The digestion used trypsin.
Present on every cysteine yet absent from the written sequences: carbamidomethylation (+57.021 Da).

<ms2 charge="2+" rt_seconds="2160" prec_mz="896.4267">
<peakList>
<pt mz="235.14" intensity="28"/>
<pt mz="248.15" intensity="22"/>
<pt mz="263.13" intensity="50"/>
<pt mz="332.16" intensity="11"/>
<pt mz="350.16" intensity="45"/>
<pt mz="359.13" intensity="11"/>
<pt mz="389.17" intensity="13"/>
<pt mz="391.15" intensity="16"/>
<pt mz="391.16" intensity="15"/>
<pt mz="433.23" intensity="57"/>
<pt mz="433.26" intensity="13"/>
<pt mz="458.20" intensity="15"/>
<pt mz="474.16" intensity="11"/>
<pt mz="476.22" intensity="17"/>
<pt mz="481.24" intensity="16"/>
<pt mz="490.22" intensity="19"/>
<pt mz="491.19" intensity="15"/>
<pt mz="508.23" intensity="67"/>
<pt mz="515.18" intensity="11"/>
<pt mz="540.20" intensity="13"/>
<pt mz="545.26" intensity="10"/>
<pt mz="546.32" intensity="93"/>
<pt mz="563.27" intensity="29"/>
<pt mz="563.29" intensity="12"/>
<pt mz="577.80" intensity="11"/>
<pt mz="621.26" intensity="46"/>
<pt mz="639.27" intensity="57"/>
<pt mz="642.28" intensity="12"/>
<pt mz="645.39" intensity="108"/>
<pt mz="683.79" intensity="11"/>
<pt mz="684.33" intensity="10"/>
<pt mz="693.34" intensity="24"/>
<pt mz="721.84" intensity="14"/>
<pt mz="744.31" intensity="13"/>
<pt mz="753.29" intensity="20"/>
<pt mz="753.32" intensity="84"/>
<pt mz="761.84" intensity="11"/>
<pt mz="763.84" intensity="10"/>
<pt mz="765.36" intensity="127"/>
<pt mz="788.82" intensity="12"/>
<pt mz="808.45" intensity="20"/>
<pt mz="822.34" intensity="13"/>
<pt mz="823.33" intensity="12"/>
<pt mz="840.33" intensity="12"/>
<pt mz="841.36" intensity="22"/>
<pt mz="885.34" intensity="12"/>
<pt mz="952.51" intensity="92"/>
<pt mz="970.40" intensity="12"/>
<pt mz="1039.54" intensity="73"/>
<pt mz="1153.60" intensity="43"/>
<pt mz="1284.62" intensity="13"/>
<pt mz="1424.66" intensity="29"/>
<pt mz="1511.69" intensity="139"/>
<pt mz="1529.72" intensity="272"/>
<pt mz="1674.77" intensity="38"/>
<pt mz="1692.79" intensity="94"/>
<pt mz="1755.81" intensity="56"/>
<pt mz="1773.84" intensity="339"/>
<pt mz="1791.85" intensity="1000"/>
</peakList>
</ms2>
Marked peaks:
y2	248.15
y4	433.23
y5	546.32
y6	645.39
y7	808.45
y9	952.51
y10	1039.54
y11	1153.60
y12	1284.62
y13++	693.34
y14++	721.84
y15	1529.72
y15++	765.36
y16	1692.79
b2	263.13
b3	350.16
b5	508.23
b6	639.27
b7	753.32
y13-H2O++	684.33
y14-H2O	1424.66
y15-H2O	1511.69
y16-H2O	1674.77
b3-H2O	332.16
b4-H2O	389.17
b5-H2O	490.22
b6-H2O	621.26
b8-H2O	822.34
b8-NH3	823.33
p	1791.85
Proposed peptides:
* VYSGTMNSGSYVLNATK 0.99
Formula: C77H122N20O27S
Bond coverage: 13 of 16
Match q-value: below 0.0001
Observed mass: 1790.839 Da
Order taken from the database: G9-S10, N14-A15, T16-K17